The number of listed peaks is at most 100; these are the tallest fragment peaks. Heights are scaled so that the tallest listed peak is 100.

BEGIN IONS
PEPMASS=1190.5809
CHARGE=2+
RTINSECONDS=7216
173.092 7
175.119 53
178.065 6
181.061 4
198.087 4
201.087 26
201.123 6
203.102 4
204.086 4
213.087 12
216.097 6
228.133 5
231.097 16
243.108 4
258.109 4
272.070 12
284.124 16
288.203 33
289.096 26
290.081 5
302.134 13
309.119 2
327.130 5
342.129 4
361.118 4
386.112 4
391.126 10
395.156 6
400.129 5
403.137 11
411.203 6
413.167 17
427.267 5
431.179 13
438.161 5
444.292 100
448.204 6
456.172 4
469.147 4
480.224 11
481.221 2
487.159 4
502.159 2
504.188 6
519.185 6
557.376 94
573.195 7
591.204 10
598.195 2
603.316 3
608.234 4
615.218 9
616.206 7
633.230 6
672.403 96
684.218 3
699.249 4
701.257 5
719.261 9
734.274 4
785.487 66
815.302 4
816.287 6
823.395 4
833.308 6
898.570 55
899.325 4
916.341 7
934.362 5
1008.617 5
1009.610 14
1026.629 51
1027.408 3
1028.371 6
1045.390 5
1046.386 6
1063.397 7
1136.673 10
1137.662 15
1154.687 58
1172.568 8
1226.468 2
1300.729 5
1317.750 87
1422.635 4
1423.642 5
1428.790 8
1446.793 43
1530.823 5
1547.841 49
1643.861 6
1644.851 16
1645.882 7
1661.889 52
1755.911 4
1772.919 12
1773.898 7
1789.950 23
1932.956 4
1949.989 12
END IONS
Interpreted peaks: 175.119 -> y1+ +R, 288.203 -> y2+ +I, 444.292 -> y3+ +K(+27.99), 557.376 -> y4+ +I, 672.403 -> y5+ +D, 785.487 -> y6+ +L, 898.570 -> y7+ +L, 1026.629 -> y8+ +Q, 1154.687 -> y9+ +Q, 1317.750 -> y10+ +Y, 1446.793 -> y11+ +E, 1547.841 -> y12+ +T, 1661.889 -> y13+ +N, 1789.950 -> y14+ +Q, 1949.989 -> y15+ +C(+57.02), 201.087 -> b2+ +AE, 302.134 -> b3+ +T, 431.179 -> b4+ +E, 591.204 -> b5+ +C(+57.02), 719.261 -> b6+ +Q, 833.308 -> b7+ +N, 934.362 -> b8+ +T, 1063.397 -> b9+ +E, 1226.468 -> b10+ +Y, 427.267 -> y3-NH3+, 1008.617 -> y8-H2O+, 1009.610 -> y8-NH3+, 1136.673 -> y9-H2O+, 1137.662 -> y9-NH3+, 1300.729 -> y10-NH3+, 1428.790 -> y11-H2O+, 1530.823 -> y12-NH3+, 1643.861 -> y13-H2O+, 1644.851 -> y13-NH3+, 1772.919 -> y14-NH3+, 1932.956 -> y15-NH3+, 284.124 -> b3-H2O+, 413.167 -> b4-H2O+, 573.195 -> b5-H2O+, 701.257 -> b6-H2O+, 815.302 -> b7-H2O+, 816.287 -> b7-NH3+, 916.341 -> b8-H2O+, 1045.390 -> b9-H2O+, 173.092 -> a2+, 198.087 -> NT-H2O internal, 203.102 -> ET-CO internal, 213.087 -> ET-H2O internal, 216.097 -> NT internal, 231.097 -> ET internal, 243.108 -> QN internal, 272.070 -> EC(+57.02)-H2O internal, 289.096 -> C(+57.02)Q internal, 290.081 -> EC(+57.02) internal, 391.126 -> TEC(+57.02) internal, 403.137 -> C(+57.02)QN internal, 504.188 -> C(+57.02)QNT internal, 519.185 -> TEC(+57.02)Q internal, 1046.386 -> b9-H2O+ iso1
ID: AETEC(+57.02)QNTEYQQLLDIK(+27.99)IR
Confidence: fairly confident, 90%
Other candidates: nothing close
Mods: carbamidomethylation on C5 and formylation on K17; Chemical formula: C100H162N28O37S; Theoretical neutral mass: 2379.1376 Da; Mass error: +4.0 ppm; Bonds covered: 17 of 18; Observed mass: 2379.147 Da; Residues the ladder does not order: A1-E2

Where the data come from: Digestion protease: trypsin. Precursors were fragmented using HCD; instrument: Q Exactive Plus.